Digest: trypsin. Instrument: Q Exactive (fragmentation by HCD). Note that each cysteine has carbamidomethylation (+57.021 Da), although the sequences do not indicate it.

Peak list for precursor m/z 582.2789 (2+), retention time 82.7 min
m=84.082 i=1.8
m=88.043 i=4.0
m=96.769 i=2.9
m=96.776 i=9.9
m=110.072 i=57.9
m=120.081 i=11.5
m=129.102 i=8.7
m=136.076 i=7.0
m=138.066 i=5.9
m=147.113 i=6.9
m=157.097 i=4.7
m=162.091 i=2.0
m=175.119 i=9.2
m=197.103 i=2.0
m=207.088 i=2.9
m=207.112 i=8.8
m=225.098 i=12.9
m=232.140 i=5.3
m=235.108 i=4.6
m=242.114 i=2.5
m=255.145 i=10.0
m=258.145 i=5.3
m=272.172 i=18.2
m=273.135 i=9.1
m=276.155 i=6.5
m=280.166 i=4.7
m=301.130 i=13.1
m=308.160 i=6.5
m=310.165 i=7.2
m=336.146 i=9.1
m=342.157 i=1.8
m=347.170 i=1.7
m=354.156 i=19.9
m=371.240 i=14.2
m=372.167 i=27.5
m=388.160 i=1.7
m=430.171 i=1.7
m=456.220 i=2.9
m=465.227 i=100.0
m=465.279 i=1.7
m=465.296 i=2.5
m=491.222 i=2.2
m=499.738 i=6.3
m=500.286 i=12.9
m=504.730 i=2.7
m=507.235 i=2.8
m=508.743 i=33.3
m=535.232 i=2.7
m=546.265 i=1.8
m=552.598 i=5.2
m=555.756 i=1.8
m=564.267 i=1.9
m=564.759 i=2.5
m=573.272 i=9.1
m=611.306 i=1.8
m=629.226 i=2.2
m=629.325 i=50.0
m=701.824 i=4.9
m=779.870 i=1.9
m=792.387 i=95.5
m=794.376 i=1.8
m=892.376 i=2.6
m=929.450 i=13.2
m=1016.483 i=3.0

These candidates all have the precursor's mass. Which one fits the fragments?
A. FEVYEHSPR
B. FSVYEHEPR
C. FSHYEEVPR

(C)

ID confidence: 99%
Labelled peaks: 110.072 (imm H), 120.081 (imm F), 136.076 (imm Y), 175.119 (y1), 197.103 (int(SH-CO)), 207.088 (int(SH-H2O)), 207.112 (a2), 225.098 (int(SH)), 235.108 (b2), 255.145 (y2-NH3), 272.172 (y2), 273.135 (int(HY-CO)), 301.130 (int(HY)), 354.156 (b3-H2O), 371.240 (y3), 372.167 (b3), 388.160 (b6-H2O²⁺), 430.171 (int(HYE)), 456.220 (y7-H2O²⁺), 465.227 (y7²⁺), 499.738 (y8-H2O²⁺), 500.286 (y4), 507.235 (a4), 508.743 (y8²⁺), 535.232 (b4), 573.272 (p-H2O²⁺), 629.325 (y5), 792.387 (y6), 892.376 (b7), 929.450 (y7), 1016.483 (y8)